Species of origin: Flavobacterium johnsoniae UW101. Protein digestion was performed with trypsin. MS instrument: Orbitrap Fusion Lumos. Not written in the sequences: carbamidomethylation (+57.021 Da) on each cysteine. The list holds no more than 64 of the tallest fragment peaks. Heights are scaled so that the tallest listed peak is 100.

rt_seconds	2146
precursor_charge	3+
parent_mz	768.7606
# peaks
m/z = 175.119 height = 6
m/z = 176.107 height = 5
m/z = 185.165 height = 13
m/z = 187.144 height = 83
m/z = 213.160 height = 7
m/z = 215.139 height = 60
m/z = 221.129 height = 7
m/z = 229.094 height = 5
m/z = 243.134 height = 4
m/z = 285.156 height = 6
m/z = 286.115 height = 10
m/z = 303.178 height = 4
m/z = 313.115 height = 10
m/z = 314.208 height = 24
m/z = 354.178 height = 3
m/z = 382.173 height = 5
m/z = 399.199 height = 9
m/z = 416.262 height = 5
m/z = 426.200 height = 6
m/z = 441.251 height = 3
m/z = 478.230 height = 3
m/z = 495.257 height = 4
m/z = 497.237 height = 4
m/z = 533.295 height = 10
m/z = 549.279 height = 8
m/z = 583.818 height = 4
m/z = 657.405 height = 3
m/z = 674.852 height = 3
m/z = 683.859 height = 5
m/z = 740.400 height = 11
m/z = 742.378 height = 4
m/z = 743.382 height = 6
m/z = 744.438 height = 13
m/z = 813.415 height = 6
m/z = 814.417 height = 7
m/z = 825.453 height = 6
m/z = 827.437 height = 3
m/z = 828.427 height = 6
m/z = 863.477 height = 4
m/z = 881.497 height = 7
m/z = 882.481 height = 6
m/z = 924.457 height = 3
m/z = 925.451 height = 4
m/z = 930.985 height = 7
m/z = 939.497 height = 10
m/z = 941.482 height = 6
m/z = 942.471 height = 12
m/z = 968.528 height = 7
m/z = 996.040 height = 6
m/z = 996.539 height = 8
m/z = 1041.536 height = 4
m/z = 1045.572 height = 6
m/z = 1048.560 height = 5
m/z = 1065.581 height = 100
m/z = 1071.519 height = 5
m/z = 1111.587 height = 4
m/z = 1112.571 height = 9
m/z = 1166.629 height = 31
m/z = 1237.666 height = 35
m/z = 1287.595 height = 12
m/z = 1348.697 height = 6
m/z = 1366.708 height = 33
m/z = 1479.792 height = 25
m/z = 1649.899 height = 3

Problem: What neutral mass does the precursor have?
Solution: 2303.260 Da, where the mass equals 3 times (m/z − 1.00728).

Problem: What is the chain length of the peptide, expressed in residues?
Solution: Residue count: 21.

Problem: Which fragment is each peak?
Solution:
175.119,y1 +R
303.178,y2 +Q
416.262,y3 +I
657.405,y5 +QL
744.438,y6 +S
881.497,y7 +H
441.251,y7++
968.528,y8 +S
1065.581,y9 +P
533.295,y9++
1166.629,y10 +T
583.818,y10++
1237.666,y11 +A
1366.708,y12 +E
683.859,y12++
1479.792,y13 +L
740.400,y13++
1649.899,y15 +GL
825.453,y15++
882.481,y16++ +N
939.497,y17++ +N
996.040,y18++ +I
1045.572,y19++ +V
215.139,b2 +TI
314.208,b3 +V
1048.560,y9-NH3
1348.697,y12-H2O
674.852,y12-H2O++
930.985,y17-NH3++
187.144,a2
185.165,IV-CO internal
213.160,IV internal
229.094,NN internal
243.134,LE internal
285.156,NGL internal
286.115,NNG internal
399.199,INNG internal
996.539,y18++ M+1

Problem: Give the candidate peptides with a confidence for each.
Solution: TIVINNGLLEATPSHSQLIQR - 99%

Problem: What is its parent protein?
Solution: Fibronectin, type III domain protein (Fjoh_2054, A5FI78), residues 293 to 313.

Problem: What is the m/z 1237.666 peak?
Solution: That's y11 at m/z 1237.666, in other words the last 11 residues (ATPSHSQLIQR), charge 1+.

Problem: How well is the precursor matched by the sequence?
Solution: The theoretical m/z is 768.7605, which gives an error of +0.1 ppm.